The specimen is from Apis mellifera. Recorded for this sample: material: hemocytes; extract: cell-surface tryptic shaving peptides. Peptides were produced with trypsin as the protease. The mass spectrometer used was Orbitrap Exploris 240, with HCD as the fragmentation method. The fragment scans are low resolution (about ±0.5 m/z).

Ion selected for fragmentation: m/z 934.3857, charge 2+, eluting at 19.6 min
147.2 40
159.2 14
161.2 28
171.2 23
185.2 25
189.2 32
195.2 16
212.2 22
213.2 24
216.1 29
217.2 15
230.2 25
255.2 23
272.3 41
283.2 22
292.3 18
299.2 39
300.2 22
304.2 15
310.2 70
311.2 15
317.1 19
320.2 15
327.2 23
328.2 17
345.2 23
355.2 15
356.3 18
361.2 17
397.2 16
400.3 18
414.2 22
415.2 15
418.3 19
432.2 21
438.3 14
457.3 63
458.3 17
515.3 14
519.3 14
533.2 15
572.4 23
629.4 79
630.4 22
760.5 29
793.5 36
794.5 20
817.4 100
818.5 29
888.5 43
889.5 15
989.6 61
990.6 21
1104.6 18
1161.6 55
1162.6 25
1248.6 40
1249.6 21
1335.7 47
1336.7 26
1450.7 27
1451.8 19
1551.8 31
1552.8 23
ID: TSQTDSSGDTAGMGDFYK [0.99]
Matched intensity: 66%; Bond coverage: 16 of 17; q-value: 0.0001; Source protein: STI1 domain-containing protein (LOC411171, A0A7M7IFD9); Taxon: Apis mellifera; Measured neutral mass: 1866.757 Da; Order taken from the database: T1-S2
Annotated peaks:
147.2 40 y1
159.2 14 n/a
161.2 28 a2
171.2 23 b2-H2O
185.2 25 n/a
189.2 32 b2
195.2 16 n/a
212.2 22 n/a
213.2 24 n/a
216.1 29 n/a
217.2 15 n/a
230.2 25 n/a
255.2 23 n/a
272.3 41 n/a
283.2 22 n/a
292.3 18 y2-H2O
299.2 39 b3-H2O
300.2 22 n/a
304.2 15 n/a
310.2 70 y2
311.2 15 n/a
317.1 19 b3
320.2 15 n/a
327.2 23 n/a
328.2 17 n/a
345.2 23 n/a
355.2 15 n/a
356.3 18 n/a
361.2 17 n/a
397.2 16 n/a
400.3 18 b4-H2O
414.2 22 n/a
415.2 15 n/a
418.3 19 b4
432.2 21 n/a
438.3 14 n/a
457.3 63 y3
458.3 17 y3 M+1
515.3 14 b5-H2O
519.3 14 n/a
533.2 15 b5
572.4 23 y4
629.4 79 y5
630.4 22 y5 M+1
760.5 29 y6
793.5 36 n/a
794.5 20 n/a
817.4 100 y7
818.5 29 y7 M+1
888.5 43 y8
889.5 15 y8 M+1
989.6 61 y9
990.6 21 y9 M+1
1104.6 18 y10
1161.6 55 y11
1162.6 25 y11 M+1
1248.6 40 y12
1249.6 21 y12 M+1
1335.7 47 y13
1336.7 26 y13 M+1
1450.7 27 y14
1451.8 19 y14 M+1
1551.8 31 y15
1552.8 23 y15 M+1